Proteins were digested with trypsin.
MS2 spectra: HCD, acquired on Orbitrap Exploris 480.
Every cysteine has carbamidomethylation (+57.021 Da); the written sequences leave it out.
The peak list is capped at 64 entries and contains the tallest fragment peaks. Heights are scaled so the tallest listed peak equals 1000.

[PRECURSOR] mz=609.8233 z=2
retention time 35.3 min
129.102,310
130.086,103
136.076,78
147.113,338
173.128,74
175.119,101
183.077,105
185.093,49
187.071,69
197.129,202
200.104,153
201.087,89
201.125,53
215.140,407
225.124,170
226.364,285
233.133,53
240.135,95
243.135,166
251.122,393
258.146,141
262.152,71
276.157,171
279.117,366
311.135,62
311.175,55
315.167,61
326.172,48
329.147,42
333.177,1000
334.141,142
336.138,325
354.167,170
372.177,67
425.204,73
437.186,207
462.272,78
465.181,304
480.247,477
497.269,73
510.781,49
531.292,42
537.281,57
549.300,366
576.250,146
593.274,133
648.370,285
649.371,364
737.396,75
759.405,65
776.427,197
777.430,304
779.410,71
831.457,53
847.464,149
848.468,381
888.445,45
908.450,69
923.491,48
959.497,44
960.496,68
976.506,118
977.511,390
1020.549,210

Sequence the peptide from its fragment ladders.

The 2+ precursor at m/z 609.8233 corresponds to a neutral mass of 1217.632 Da.

y ladder as read from the C-terminus, with water plus a proton (19.018) as the base:
y1 175.119: +156.101 = R
y2 262.152: +87.033 = S
y4 462.272: +200.120 = possibly L/I + S, or T + V (order not shown)
y5 549.300: +87.028 = S
y6 648.370: +99.070 = V
y7 776.427: +128.057 = Q
y8 847.464: +71.037 = A
y9 976.506: +129.042 = E
From: last y ion; to: whole peptide (MH+); difference: 242.13 = possibly E + L/I, or K + N (order not shown)

b series, N-terminal residue first, counted from a proton (1.007):
b2 243.135: +242.128 = possibly E + L/I, or K + N (order not shown)
b3 372.177: +129.042 = E

That gives [gap 242.128]EAQVS[gap 200.120]SR; these steps do not settle the rest.

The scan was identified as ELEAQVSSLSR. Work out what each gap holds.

242.128 Da is EL, whose residues add up to 242.127.
200.120 Da is SL, whose residues add up to 200.116.
Its calculated mass is 1217.625 Da, and the precursor gives 1217.632.

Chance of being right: 99%
Labelled peaks: [(480.247, "y9-NH3 2+"), (215.140, "a2"), (549.300, "y5"), (648.370, "y6"), (776.427, "y7"), (225.124, "b2-H2O"), (354.167, "b3-H2O"), (243.135, "b2"), (847.464, "y8"), (976.506, "y9"), (175.119, "y1"), (462.272, "y4"), (425.204, "b4-H2O"), (262.152, "y2"), (372.177, "b3"), (759.405, "y7-NH3"), (311.135, "internal EAQ-H2O"), (315.167, "internal QVS"), (531.292, "y5-H2O"), (329.147, "internal EAQ")]
Looks chimeric with: AQPSVSLGAAYR [z=2] - b2 200.104, y5 537.281, y7 737.396, y9 923.491, y10 1020.549